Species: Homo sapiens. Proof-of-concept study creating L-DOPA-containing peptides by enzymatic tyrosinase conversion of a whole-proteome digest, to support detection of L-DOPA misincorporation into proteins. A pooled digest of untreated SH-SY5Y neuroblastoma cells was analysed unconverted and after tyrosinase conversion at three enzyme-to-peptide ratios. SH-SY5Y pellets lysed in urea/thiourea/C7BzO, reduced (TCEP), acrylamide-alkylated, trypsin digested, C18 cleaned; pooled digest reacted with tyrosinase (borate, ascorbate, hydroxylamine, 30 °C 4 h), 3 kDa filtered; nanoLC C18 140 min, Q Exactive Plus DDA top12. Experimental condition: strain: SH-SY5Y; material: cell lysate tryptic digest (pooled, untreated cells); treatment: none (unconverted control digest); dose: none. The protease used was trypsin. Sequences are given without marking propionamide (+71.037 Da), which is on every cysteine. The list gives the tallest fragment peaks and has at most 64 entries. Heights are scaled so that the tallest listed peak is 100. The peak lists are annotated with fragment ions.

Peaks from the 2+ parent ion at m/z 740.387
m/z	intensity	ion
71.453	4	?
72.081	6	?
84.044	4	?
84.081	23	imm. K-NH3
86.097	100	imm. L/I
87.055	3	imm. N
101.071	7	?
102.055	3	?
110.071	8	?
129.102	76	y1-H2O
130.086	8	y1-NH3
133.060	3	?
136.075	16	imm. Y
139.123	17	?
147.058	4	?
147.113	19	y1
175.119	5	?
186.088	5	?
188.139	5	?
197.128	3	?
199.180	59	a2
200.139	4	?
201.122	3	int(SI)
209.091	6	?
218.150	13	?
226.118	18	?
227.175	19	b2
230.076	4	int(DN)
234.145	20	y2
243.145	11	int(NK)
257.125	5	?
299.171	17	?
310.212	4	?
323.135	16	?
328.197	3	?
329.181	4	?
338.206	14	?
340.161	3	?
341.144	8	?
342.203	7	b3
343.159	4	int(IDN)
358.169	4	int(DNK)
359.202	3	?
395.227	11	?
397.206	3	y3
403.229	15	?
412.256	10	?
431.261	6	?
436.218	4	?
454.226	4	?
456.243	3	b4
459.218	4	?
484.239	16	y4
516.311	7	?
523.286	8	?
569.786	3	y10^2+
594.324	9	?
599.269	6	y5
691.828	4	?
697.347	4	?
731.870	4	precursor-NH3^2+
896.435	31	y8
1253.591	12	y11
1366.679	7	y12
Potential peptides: {"IIDNKPSIDSYSK": "very high"}
Share of listed intensity explained: 63%; Bond coverage: 10 of 12; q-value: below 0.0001; Protein match: ATP-dependent translocase ABCB1 (ABCB1, P08183); Organism: Homo sapiens; Neutral mass: 1478.759 Da; Residues whose order the peaks leave open: P6-I8